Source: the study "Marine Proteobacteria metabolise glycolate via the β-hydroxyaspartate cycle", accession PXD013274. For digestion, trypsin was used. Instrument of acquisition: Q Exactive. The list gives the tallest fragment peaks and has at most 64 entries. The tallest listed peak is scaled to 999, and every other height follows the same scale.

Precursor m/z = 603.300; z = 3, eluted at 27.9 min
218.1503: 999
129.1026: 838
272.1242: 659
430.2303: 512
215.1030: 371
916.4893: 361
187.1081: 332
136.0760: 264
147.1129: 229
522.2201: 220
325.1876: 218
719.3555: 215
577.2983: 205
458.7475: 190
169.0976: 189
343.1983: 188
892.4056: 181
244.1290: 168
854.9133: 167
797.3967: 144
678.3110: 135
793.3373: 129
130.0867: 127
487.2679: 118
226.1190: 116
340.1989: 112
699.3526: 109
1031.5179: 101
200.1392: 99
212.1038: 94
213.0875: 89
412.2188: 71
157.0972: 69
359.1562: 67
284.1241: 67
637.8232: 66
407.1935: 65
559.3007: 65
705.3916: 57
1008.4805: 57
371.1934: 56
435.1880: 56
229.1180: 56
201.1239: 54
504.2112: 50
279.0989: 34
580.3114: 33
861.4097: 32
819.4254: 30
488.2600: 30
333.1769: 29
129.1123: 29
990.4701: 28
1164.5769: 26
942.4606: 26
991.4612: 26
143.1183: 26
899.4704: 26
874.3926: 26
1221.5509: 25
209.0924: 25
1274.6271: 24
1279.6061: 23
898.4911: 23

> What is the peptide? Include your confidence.
VDGVYDKDPNKFPDAK, 0.99

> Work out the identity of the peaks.
147.1129 y1; 218.1503 y2; 333.1769 y3; 430.2303 y4; 577.2983 y5; 705.3916 y6; 916.4893 y8; 458.7475 y8++; 1031.5179 y9; 580.3114 y10++; 1274.6271 y11; 637.8232 y11++; 719.3555 y12++; 797.3967 y14++; 854.9133 y15++; 215.1030 b2; 272.1242 b3; 371.1934 b4; 892.4056 b8; 129.1026 y1-H2O; 130.0867 y1-NH3; 200.1392 y2-H2O; 201.1239 y2-NH3; 412.2188 y4-H2O; 899.4704 y8-NH3; 874.3926 b8-H2O; 187.1081 a2; 244.1290 a3; 343.1983 a4; 157.0972 internal-GV; 212.1038 internal-PN; 213.0875 internal-DP; 279.0989 internal-YD; 284.1241 internal-PDA; 340.1989 internal-PNK; 359.1562 internal-DKD; 407.1935 internal-YDK; 435.1880 internal-DGVY; 487.2679 internal-PNKF; 522.2201 internal-YDKD; 136.0760 imm. Y

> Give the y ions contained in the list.
y1, y2, y3, y4, y5, y6, y8, y9, y10, y11, y12, y14 and y15.

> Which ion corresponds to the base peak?
For m/z 218.1503, the assignment is y2: the last 2 residues (AK), charge 1+.

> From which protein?
Uridylate kinase (pyrH, A1B965), residues 170 to 185.